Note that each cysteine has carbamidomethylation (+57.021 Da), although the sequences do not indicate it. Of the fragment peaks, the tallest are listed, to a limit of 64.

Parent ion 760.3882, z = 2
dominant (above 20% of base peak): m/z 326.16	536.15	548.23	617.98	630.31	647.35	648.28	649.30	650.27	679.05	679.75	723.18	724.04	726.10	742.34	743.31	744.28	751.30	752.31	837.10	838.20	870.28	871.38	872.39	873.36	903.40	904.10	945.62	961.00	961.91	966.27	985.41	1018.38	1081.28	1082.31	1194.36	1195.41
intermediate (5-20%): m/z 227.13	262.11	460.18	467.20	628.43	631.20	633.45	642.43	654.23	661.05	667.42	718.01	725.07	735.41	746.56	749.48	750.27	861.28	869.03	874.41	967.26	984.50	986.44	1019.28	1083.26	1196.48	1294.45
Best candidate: LLVLDESDEMLSR
Probability: 0.99
Other contenders: none
PTMs: none | Chemical formula: C64H110N16O24S | Theoretical neutral mass: 1518.7600 Da | Mass error: +1.2 ppm | Share of listed intensity explained: 23% | Cleavages seen: 7 of 12 | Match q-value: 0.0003 | Stretches of unproven order: D8-L11, S12-R13
Matched peaks: 262.11: y2; 750.27: y6; 837.10: y7; 966.27: y8; 1081.28: y9; 1194.36: y10; 647.35: y11++; 227.13: b2; 326.16: b3; 536.15: b5-H2O; 751.30: precursor-H2O++; 838.20: y7 isotope; 967.26: y8 isotope; 1082.31: y9 isotope; 1195.41: y10 isotope

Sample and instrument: Enzymatic digestion was performed using trypsin. Fragmentation method: CID. Fragment tolerance: 0.5 m/z.